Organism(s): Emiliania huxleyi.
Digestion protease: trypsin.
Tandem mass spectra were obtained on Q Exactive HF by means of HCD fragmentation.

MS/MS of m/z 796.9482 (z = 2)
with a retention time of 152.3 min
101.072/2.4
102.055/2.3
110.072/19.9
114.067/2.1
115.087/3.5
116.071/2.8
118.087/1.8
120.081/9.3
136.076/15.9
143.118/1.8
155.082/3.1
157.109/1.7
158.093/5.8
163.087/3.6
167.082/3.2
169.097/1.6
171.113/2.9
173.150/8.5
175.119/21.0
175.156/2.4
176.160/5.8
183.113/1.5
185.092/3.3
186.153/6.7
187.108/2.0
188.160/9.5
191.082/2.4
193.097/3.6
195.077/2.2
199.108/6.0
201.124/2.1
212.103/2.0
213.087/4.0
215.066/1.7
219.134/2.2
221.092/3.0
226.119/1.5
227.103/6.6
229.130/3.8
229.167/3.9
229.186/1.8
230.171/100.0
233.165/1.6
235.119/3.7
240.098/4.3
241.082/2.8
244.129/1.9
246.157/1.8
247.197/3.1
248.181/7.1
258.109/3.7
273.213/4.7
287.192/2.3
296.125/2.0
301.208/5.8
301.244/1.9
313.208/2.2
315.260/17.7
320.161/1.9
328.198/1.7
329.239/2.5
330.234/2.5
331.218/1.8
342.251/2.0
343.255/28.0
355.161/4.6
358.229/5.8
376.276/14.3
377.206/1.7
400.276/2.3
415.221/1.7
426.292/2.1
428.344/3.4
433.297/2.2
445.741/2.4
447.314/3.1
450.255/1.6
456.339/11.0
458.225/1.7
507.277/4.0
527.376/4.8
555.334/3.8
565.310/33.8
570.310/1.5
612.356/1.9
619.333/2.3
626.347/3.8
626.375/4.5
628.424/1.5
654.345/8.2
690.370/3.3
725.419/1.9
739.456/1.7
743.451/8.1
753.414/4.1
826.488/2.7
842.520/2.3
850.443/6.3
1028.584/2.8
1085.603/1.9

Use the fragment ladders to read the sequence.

A precursor at m/z 796.9482 with charge 2+ means a neutral mass of 1591.882 Da.

y fragments, read from the C-terminus, starting with one water and one proton (19.018):
y1 175.119: +156.101 = R
y2 246.157: +71.038 = A
y 565.310: +319.153 = possibly R + Y (order not shown)
y 850.443: +285.133 = possibly E + R, or V + W (order not shown)
The whole peptide (MH+) lies 742.45 above the last y ion, matching a gap (residues unknown)

The b-ion series, read from the N-terminus, with a start of 1.007 (one proton):
b1 343.255: +342.248 = L/I with the terminal +229.16
b2 456.339: +113.084 = L/I
b3 527.376: +71.037 = A
b4 628.424: +101.048 = T
b5 743.451: +115.027 = D
b6 842.520: +99.069 = V
b 1028.584: +186.064 = possibly W, or A + D, or E + G (order not shown)
b 1085.603: +57.019 = G

Joining the ladders at b 1085.603 and y 246.157: 262.14 = possibly V + Y (order not shown)

Combined: [+229.1629]-LLATDV[186.064]G[262.14]AR. These steps give only the mass of each gap. L = Leu or Ile.

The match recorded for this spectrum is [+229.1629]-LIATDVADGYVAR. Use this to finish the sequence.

- AD: calculated 186.064, observed 186.064
- YV: calculated 262.132, observed 262.14
The peptide's calculated mass is 1591.877 Da.

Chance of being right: 0.99
Assignments: 175.119: y1+ | 246.157: y2+ | 565.310: y5+ | 850.443: y8+ | 343.255: b1+ | 456.339: b2+ | 527.376: b3+ | 628.424: b4+ | 743.451: b5+ | 842.520: b6+ | 1028.584: b8+ | 1085.603: b9+ | 157.109: y1-H2O+ | 158.093: y1-NH3+ | 229.130: y2-NH3+ | 328.198: y3-NH3+ | 315.260: a1+ | 428.344: a2+ | 320.161: int GYV | 136.076: Imm-Y | 230.171: cleaved tag